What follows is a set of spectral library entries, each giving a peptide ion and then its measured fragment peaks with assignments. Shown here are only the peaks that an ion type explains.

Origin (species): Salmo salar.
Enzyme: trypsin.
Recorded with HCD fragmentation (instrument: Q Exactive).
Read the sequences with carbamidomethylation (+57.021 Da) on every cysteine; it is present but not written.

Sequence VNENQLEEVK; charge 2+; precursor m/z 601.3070
• 1102.540 ... 298 y9
• 988.493 ... 596 y8
• 970.481 ... 114 y8-H2O
• 859.455 ... 513 y7
• 745.406 ... 225 y6
• 617.352 ... 495 y5
• 504.268 ... 407 y4
• 486.257 ... 151 y4-H2O
• 375.224 ... 342 y3
• 372.178 ... 106 LEE internal
• 357.214 ... 338 y3-H2O
• 343.161 ... 141 b3
• 259.092 ... 119 EE internal
• 246.182 ... 591 y2
• 244.093 ... 343 NE internal
• 243.109 ... 149 NQ internal
• 229.155 ... 175 y2-NH3
• 226.083 ... 345 NE-H2O internal
• 216.097 ... 158 NE-CO internal
• 214.119 ... 1000 b2
• 197.092 ... 477 b2-NH3
• 186.124 ... 217 a2
• 147.113 ... 739 y1
• 130.087 ... 354 y1-NH3
• 129.103 ... 575 y1-H2O
• 102.056 ... 97 Imm-E
Estimated probability: 0.99